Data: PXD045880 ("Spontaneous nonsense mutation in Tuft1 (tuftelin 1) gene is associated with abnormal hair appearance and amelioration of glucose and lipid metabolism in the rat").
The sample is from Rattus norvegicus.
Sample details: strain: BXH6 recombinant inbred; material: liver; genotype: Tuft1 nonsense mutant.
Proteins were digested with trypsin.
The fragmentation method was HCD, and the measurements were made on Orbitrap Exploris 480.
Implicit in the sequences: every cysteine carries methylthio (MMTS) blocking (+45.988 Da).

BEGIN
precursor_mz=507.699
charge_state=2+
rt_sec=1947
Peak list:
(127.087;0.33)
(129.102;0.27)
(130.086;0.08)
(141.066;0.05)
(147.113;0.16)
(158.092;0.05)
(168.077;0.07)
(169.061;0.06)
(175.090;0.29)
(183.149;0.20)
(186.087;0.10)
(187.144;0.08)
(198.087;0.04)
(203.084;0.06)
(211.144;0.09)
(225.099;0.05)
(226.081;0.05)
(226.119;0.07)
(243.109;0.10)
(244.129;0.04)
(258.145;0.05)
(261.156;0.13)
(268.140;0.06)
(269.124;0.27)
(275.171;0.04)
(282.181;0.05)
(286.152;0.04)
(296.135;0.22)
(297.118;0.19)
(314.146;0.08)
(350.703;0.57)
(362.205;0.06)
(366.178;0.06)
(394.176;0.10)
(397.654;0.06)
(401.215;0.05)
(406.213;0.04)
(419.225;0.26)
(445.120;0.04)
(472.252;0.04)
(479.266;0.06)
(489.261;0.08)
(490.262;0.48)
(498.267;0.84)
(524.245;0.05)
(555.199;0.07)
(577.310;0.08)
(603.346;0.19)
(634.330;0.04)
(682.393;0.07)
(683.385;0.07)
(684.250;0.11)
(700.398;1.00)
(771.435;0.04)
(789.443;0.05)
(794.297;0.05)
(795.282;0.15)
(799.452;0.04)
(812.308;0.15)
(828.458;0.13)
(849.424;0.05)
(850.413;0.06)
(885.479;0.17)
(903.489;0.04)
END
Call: AMQECMQK
Match confidence: fairly confident
Mods: only the fixed ones
Elemental formula: C38H67N11O13S4
Monoisotopic mass: 1013.3803 Da
Bond coverage: 5 of 7
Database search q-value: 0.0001
Identified fragments:
| m/z | ion |
|---|---|
| 147.11 | y1 |
| 275.17 | y2 |
| 406.21 | y3 |
| 684.25 | y5 |
| 812.31 | y6 |
| 203.08 | b2 |
| 129.10 | y1-H2O |
| 130.09 | y1-NH3 |
| 258.15 | y2-NH3 |
| 794.30 | y6-H2O |
| 795.28 | y6-NH3 |
| 397.65 | y6-H2O 2+ |
| 175.09 | a2 |